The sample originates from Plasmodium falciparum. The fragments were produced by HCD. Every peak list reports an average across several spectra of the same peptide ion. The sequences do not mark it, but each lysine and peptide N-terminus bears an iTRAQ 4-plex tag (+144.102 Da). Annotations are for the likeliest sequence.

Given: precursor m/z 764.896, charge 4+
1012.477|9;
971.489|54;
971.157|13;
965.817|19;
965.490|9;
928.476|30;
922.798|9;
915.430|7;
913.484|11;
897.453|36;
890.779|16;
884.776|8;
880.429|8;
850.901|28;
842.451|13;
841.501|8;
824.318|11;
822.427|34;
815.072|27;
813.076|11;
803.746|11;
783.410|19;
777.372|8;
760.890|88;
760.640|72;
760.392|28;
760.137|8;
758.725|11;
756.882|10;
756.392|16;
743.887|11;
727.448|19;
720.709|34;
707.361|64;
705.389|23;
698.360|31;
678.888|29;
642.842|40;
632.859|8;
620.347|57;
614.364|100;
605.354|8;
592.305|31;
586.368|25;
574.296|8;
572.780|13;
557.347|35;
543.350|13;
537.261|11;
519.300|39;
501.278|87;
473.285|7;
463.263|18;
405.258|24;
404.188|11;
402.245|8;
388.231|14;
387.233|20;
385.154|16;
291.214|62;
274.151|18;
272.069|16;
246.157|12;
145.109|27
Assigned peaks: 291.21 -> y1 +K, 405.26 -> y2 +N, 519.30 -> y3 +N, 620.35 -> y4 +T, 783.41 -> y5 +Y, 897.45 -> y6 +N, 1012.48 -> y7 +D, 642.84 -> y8++ +K, 707.36 -> y9++ +E, 850.90 -> y12++ +GDD, 915.43 -> y13++ +E, 777.37 -> y16+++ +NKN, 815.07 -> y17+++ +L, 890.78 -> y19+++ +NI, 928.48 -> y20+++ +I, 274.15 -> b1 +E, 387.23 -> b2 +I, 501.28 -> b3 +N, 614.36 -> b4 +I, 727.45 -> b5 +L, 557.35 -> b7++ +NK, 678.89 -> b9++ +NE, 822.43 -> b12++ +GDD, 720.71 -> b15+++ +EKD, 758.73 -> b16+++ +N, 813.08 -> b17+++ +Y, 884.78 -> b19+++ +TN, 388.23 -> y2-NH3, 880.43 -> y6-NH3, 698.36 -> y9-H2O++, 756.39 -> b11-NH3++, 246.16 -> a1, 473.29 -> a3, 586.37 -> a4, 760.39 -> precursor-H2O++++, 760.64 -> precursor-NH3++++, 402.25 -> int(EK), 145.11 -> cleaved tag, 756.88 -> b11-NH3++ 13C, 760.89 -> precursor-NH3++++ 13C
Peptide call: EINILNKNEGDDEKDNYTNNK
Reliability: very high
Mods: only the fixed ones
Calculated monoisotopic mass: 3055.5545 Da
Bond coverage: 17 of 20